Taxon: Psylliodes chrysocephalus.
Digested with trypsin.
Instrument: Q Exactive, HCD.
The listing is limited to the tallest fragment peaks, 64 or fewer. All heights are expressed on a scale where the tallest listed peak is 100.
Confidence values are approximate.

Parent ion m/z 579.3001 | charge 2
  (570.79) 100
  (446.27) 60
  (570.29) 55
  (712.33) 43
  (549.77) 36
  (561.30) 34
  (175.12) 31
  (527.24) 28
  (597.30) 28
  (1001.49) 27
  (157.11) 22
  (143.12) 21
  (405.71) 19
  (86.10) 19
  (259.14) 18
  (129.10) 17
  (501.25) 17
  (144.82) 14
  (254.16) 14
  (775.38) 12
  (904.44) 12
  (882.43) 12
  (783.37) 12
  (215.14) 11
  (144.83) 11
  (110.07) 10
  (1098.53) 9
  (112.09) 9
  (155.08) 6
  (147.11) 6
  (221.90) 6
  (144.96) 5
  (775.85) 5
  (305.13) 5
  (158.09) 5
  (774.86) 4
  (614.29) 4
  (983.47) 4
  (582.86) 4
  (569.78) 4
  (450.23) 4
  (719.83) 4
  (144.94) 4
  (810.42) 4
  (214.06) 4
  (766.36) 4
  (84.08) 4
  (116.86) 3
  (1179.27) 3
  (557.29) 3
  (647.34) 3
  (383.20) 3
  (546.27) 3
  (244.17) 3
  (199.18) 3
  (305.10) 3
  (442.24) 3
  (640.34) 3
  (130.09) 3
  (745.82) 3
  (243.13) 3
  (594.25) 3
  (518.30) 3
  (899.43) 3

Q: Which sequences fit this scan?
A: RPEVDDAVTR (prob. 99%)

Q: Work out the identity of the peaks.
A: prec-NH3 2+ = 570.79 | y4 = 446.27 | prec-H2O 2+ = 570.29 | b6 = 712.33 | y5 = 561.30 | y1 = 175.12 | b5 = 597.30 | y9 = 1001.49 | y1-H2O = 157.11 | y2-NH3 = 259.14 | y9 2+ = 501.25 | b2 = 254.16 | y7 = 775.38 | y8 = 904.44 | b8 = 882.43 | b7 = 783.37 | imm. R-NH3 = 112.09 | y1-NH3 = 158.09 | b9 = 983.47 | b3 = 383.20

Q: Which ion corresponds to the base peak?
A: The ion observed at m/z 570.79 is prec-NH3 2+. It represents the whole peptide after loss of ammonia.

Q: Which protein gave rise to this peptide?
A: Titin (PSYICH_LOCUS13344, A0A9P0D1M7), residues 2325 to 2334.